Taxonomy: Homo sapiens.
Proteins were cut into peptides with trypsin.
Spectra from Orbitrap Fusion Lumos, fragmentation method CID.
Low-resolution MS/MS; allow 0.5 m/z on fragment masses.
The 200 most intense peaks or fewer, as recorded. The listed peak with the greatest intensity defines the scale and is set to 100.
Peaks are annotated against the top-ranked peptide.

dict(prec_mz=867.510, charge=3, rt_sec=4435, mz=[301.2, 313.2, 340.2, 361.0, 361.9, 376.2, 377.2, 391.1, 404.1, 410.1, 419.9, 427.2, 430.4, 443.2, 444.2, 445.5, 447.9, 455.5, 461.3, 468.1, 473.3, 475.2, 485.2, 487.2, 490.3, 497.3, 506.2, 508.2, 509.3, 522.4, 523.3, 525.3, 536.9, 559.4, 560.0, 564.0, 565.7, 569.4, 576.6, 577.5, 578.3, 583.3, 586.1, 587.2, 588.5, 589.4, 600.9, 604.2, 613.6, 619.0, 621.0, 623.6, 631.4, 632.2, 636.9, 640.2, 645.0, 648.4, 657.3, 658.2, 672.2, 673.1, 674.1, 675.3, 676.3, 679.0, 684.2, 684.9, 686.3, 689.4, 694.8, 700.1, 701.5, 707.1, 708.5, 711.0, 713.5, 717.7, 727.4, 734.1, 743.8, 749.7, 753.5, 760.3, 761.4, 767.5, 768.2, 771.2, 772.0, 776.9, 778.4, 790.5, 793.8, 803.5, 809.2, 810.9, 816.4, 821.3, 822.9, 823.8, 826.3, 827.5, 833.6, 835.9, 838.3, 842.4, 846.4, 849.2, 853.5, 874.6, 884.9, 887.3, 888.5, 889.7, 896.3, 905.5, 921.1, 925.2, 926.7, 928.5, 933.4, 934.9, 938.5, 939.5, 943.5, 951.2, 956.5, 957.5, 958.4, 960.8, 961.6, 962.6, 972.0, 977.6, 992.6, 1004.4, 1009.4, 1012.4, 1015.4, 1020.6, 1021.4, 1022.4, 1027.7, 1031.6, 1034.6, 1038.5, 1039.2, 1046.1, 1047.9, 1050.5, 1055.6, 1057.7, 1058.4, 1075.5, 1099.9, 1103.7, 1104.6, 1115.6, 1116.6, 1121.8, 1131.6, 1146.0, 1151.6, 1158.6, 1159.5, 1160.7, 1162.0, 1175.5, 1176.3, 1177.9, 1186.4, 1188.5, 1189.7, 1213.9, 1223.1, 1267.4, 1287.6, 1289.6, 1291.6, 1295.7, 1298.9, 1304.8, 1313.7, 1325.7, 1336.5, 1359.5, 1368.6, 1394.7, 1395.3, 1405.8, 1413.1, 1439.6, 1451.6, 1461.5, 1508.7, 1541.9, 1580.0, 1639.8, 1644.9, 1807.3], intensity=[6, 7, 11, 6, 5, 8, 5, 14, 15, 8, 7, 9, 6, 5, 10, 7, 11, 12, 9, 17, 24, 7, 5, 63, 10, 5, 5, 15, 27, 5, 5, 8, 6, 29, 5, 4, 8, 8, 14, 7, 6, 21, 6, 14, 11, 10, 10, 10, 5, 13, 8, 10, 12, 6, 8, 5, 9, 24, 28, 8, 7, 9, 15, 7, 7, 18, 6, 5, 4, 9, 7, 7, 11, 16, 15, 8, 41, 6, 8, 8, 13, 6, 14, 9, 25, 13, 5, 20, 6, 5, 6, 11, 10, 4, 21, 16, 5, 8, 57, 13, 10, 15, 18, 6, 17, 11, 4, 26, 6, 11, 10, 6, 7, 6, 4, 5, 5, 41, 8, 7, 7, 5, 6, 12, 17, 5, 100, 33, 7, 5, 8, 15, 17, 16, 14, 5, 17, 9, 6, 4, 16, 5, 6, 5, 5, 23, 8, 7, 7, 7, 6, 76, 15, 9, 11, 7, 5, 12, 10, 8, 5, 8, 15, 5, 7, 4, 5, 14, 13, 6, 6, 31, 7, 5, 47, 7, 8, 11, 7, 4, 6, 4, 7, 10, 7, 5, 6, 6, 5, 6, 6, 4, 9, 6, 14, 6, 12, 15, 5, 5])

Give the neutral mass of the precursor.
In daltons, 2599.508, from (m/z − 1.00728) × 3.

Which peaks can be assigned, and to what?
487.2	y4
689.4	y6
760.3	y7
956.5	y9
1313.7	y10
657.3	y10^2+
707.1	y11^2+
576.6	y14^3+
301.2	b1
761.4	b5
874.6	b6
1075.5	b8
1188.5	b9
1287.6	b10
822.9	b11^2+
1057.7	b16^2+
842.4	y8-NH3
939.5	y9-NH3
943.5	b7-H2O
648.4	b4 or y10-H2O^2+
957.5	y9 isotope
1189.7	b9 isotope

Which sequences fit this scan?
[+229.1629]-AFEALLSNIVK[+229.1629]PVASDIQAR - very strong

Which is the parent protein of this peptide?
Fibronectin type-III domain-containing protein 3A (FNDC3A, Q9Y2H6), residues 261 to 280.

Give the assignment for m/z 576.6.
The peak at m/z 576.6 is assigned to y14^3+, which represents the last 14 residues (SNIVKPVASDIQAR), charge 3+.